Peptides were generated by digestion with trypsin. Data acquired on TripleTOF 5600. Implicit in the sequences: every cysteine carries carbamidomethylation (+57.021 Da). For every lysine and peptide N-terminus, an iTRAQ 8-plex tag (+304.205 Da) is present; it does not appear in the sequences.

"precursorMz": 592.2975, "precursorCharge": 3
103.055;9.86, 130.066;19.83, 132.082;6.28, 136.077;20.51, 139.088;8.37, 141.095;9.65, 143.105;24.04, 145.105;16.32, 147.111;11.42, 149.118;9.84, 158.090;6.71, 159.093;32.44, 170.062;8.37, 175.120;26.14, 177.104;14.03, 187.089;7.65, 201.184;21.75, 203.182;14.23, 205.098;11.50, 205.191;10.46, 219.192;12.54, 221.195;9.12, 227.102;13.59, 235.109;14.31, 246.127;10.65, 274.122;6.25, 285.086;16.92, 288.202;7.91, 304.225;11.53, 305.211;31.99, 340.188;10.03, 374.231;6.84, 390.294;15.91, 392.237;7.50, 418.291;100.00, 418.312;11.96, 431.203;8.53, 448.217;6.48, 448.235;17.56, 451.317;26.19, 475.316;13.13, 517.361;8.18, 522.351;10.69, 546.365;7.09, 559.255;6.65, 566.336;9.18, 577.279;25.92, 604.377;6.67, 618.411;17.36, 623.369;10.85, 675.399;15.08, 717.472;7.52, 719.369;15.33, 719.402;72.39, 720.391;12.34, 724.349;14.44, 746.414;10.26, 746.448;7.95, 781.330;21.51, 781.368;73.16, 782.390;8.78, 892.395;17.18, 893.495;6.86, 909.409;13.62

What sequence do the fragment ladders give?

Converting the precursor at m/z 592.2975 (3+) to neutral mass gives 1773.871 Da.

Series: y; read from: C-terminus; start: water plus a proton (19.018):
y1 175.120: +156.102 = R
y2 288.202: +113.082 = L/I
y3 448.235: +160.033 = C(+57.02)
y4 577.279: +129.044 = E
y5 724.349: +147.070 = F
y6 781.368: +57.019 = G
y7 909.409: +128.041 = Q
Last y ion to whole peptide (MH+): 865.47 = an open gap

b ions: N-terminus first, starting mass one proton (1.007):
b1 418.291: +417.284 = L/I with the terminal +304.21
b2 604.377: +186.086 = W
b3 719.402: +115.025 = D

The complement of y 909.409 lies 147.07 from b 719.402: F

The peptide that matches is LWDFQGFECIR, with a calculated mass of 1773.882 Da. Telling L from I takes more than these masses.

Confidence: 0.99
Interpreted peaks: 158.090 y1-17, 159.093 imm(W), 175.120 y1, 177.104 internal-GF-28, 205.098 internal-GF, 246.127 internal-CI-28, 274.122 internal-CI, 288.202 y2, 305.211 tag ion, 390.294 a1, 418.291 b1, 431.203 y3-17, 448.235 y3, 559.255 y4-18, 577.279 y4, 604.377 b2, 719.402 b3, 724.349 y5, 781.368 y6, 892.395 y7-17, 909.409 y7